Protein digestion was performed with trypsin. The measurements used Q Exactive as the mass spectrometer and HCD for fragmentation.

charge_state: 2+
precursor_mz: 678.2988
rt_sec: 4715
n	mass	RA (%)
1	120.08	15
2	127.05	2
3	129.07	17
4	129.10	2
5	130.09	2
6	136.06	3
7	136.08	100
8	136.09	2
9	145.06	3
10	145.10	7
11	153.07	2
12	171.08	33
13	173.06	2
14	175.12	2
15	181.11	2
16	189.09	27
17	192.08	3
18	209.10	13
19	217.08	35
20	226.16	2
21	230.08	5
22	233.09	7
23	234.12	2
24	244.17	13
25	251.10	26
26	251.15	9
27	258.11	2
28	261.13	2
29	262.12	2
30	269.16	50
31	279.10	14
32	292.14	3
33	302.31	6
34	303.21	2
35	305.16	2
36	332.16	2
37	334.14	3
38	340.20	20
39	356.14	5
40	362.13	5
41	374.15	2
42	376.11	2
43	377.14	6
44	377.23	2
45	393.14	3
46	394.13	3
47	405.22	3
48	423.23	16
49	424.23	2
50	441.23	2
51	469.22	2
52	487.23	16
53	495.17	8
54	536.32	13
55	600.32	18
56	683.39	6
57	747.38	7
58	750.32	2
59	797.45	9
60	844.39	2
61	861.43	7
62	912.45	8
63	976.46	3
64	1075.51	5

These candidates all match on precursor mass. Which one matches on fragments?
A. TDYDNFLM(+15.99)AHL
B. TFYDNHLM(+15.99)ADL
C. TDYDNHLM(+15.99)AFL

A, namely TDYDNFLM(+15.99)AHL. Matches (b and y ions) = 9 for A, 0 for B and 5 for C.

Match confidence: 99%
Assignments: {"120.08": "immonium F", "136.08": "immonium Y", "181.11": "internal AH-28", "189.09": "a2", "209.10": "internal AH", "217.08": "b2", "230.08": "internal DN", "234.12": "internal NF-28", "251.10": "internal DY-28", "251.15": "y2-18", "261.13": "internal LM(+15.99)", "262.12": "internal NF", "269.16": "y2", "279.10": "internal DY", "332.16": "internal LM(+15.99)A", "340.20": "y3", "356.14": "internal M(+15.99)AH", "362.13": "b3-18", "377.14": "internal DNF", "393.14": "internal YDN", "394.13": "internal DYD", "423.23": "y4-64", "469.22": "y4-18", "487.23": "y4", "495.17": "b4", "536.32": "y5-64", "600.32": "y5", "683.39": "y6-64", "747.38": "y6", "861.43": "y7", "912.45": "y8-64", "976.46": "y8", "1075.51": "y9-64"}